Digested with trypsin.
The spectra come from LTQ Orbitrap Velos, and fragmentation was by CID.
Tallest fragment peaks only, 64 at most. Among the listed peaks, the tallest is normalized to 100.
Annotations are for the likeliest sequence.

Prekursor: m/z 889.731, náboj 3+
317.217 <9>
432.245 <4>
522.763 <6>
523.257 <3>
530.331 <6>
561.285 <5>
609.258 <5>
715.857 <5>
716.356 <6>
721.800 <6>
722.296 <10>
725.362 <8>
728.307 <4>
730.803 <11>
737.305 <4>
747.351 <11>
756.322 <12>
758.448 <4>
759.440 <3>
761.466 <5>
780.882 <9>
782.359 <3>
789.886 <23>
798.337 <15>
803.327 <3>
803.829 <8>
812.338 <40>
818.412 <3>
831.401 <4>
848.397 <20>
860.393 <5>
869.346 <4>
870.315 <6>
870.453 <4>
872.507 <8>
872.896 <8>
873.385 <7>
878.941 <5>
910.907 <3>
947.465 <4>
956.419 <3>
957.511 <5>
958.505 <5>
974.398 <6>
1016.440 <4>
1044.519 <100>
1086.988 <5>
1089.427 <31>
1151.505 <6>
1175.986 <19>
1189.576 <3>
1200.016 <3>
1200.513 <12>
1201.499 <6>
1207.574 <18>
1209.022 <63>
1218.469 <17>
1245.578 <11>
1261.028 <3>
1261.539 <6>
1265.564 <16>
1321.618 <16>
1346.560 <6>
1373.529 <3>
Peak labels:
m/z 317.217: y3
m/z 432.245: y4
m/z 561.285: y5
m/z 747.351: y7
m/z 848.397: y8
m/z 947.465: y9
m/z 1044.519: y10
m/z 522.763: y10²⁺
m/z 1207.574: y11
m/z 1321.618: y12
m/z 725.362: y13²⁺
m/z 789.886: y14²⁺
m/z 1086.988: y19²⁺
m/z 1151.505: y20²⁺
m/z 1209.022: y21²⁺
m/z 1265.564: y22²⁺
m/z 609.258: b5
m/z 756.322: b6
m/z 974.398: b8
m/z 1089.427: b9
m/z 1218.469: b10
m/z 1346.560: b11
m/z 730.803: b12²⁺
m/z 812.338: b13²⁺
m/z 1175.986: b20²⁺
m/z 1261.028: b22²⁺
m/z 1189.576: y11-H2O
m/z 716.356: y13-H2O²⁺
m/z 780.882: y14-H2O²⁺
m/z 1200.016: y21-H2O²⁺
m/z 1200.513: y21-NH3²⁺
m/z 721.800: b12-H2O²⁺
m/z 722.296: b12-NH3²⁺
m/z 803.327: b13-H2O²⁺
m/z 803.829: b13-NH3²⁺
m/z 1261.539: b22²⁺ isotope
Proposed sequence: HIDENFMSDEKNYPVTGEEDGLK (confidence 0.99)
Elemental formula: C114H171N29O43S
Bonds covered: 19 of 22
Order taken from the database: M7-S8, G17-E18, G21-L22